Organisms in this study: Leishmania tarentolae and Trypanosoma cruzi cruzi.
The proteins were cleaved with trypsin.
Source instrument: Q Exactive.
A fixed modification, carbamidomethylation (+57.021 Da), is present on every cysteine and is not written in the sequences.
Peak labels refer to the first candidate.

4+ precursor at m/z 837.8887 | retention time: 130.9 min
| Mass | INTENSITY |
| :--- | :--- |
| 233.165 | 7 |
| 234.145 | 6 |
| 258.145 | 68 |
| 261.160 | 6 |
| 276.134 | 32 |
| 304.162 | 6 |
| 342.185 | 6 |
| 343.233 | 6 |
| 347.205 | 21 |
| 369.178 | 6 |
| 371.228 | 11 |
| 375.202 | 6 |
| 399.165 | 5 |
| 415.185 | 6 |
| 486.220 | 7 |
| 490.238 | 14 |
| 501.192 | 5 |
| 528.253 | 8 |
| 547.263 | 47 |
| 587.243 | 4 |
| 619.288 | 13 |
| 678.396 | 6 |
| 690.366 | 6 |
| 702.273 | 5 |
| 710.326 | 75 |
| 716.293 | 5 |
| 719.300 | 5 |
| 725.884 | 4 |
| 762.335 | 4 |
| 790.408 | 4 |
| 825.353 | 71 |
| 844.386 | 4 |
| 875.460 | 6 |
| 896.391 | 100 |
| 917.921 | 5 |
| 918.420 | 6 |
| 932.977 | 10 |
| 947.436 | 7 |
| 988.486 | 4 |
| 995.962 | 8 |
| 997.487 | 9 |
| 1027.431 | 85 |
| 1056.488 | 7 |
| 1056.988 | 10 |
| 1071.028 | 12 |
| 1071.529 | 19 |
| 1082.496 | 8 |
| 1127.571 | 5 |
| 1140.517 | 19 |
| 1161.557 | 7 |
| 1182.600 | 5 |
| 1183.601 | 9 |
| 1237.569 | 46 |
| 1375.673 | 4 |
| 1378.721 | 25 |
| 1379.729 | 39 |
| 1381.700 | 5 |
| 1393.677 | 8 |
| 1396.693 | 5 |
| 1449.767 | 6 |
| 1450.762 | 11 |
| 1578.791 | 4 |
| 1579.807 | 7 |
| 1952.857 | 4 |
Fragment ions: 276.134 -> b3 | 304.162 -> y2 | 342.185 -> internal-PLM | 375.202 -> b4 | 399.165 -> internal-PWD | 415.185 -> internal-TSEP | 528.253 -> internal-PLMAD | 547.263 -> y4 | 587.243 -> b6-18 | 619.288 -> y10^2 | 678.396 -> internal-PTITHK | 702.273 -> b7-17 | 710.326 -> y5 | 716.293 -> internal-PWDTSE | 719.300 -> b7 | 825.353 -> y6 | 896.391 -> y7 | 1027.431 -> y8 | 1056.488 -> b19^2 | 1056.988 -> b19^2 isotope | 1140.517 -> y9 | 1161.557 -> b21^2 | 1237.569 -> y10 | 1396.693 -> b13 | 1952.857 -> y16
Peptide: FAGVDDNPTITHKPWDTSEPLMADYGWER
Est. probability: 0.90
Other candidates: -
Mods: none | Share of listed intensity explained: 59% | Cleavages seen: 12 of 28 | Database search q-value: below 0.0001 | Protein: 50s ribosomal protein L17, putative (LtaPh_1601600, A0A640KIQ7) | Observed mass: 3347.526 Da | Stretches of unproven order: F1-G3, D5-N7, P8-K13, P14-E19, G26-W27, E28-R29